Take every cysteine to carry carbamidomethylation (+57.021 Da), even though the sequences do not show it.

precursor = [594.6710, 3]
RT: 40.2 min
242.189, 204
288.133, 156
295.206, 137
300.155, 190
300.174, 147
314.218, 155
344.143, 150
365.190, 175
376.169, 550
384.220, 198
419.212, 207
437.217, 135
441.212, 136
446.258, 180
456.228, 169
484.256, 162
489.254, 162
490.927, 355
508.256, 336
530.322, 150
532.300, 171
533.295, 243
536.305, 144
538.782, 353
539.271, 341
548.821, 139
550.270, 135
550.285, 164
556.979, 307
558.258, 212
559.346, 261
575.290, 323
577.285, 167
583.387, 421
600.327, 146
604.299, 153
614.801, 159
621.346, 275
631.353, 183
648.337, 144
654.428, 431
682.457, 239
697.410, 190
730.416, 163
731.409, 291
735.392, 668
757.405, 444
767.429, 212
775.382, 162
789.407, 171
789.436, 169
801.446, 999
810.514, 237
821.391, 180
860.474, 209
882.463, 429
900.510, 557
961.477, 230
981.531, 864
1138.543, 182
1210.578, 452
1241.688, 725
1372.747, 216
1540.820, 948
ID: LKAPMFLVDAHIDAIK [firm]
Intensity explained: 34%
Stretches of unproven order: L1-K2, F6-L7, A10-H11, D13-K16
Assigned peaks:
- y4, 446.258
- y5, 559.346
- y7, 767.429
- y7(2+), 384.220
- y8, 882.463
- y9, 981.531
- y11, 1241.688
- y11(2+), 621.346
- y12, 1372.747
- y13(2+), 735.392
- y14, 1540.820
- b2, 242.189
- internal IDA, 300.155
- internal PMF, 376.169
- internal PMFL, 489.254

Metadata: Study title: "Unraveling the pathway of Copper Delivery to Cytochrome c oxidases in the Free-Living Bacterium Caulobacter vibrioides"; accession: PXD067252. Biological source: Caulobacter vibrioides NA1000. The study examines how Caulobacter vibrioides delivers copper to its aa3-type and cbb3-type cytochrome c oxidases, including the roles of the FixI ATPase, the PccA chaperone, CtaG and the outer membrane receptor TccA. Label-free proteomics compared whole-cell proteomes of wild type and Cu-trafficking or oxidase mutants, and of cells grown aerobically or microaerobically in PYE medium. Recorded for this sample: strain: NA1000; material: whole cells. Proteolysis: trypsin. The instrument in this experiment was timsTOF Pro.